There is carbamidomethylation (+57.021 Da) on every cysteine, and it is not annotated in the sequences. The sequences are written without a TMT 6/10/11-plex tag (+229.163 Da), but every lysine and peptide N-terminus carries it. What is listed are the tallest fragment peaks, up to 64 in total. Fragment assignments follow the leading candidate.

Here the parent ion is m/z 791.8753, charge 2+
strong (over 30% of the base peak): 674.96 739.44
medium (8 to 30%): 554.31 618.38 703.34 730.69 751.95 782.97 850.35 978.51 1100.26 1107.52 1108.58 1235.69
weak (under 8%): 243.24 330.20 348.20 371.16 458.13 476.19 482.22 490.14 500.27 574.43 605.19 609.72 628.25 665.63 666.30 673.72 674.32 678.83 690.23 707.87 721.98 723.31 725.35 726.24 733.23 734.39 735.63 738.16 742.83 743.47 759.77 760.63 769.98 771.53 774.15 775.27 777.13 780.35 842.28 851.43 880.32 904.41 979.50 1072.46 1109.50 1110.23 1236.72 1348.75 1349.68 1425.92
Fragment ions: y3 +LES at 348.20, y4 +Q at 476.19, y5 +E at 605.19, y6 +Q at 733.23, y7 +F at 880.32, b3 +SEQ at 574.43, b4 +E at 703.34, b5 +F at 850.35, b6 +Q at 978.51, b7 +E at 1107.52, b8 +Q at 1235.69, b9 +L at 1348.75, y3-H2O at 330.20, precursor-H2O^2 at 782.97, y6 M+1 at 734.39, b5 M+1 at 851.43, b6 M+1 at 979.50, b8 M+1 at 1236.72, b9 M+1 at 1349.68
Best hit: SEQEFQEQLES
Estimated confidence: secure
Modifications: only the fixed ones | Formula: C64[13C]4H104N15[15N]O27 | Theoretical neutral mass: 1581.7361 Da | Share of listed intensity explained: 27% | Cleavages seen: 7 of 10 | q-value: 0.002 | Protein match: Methylcrotonoyl-CoA carboxylase subunit alpha, mitochondrial (MCCC1, Q96RQ3) | Position in protein: 220-230

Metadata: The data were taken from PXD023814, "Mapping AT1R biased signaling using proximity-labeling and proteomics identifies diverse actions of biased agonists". Derived from Homo sapiens. The digesting enzyme was trypsin. Fragmentation | CID. The fragment scans are low resolution (about ±0.5 m/z).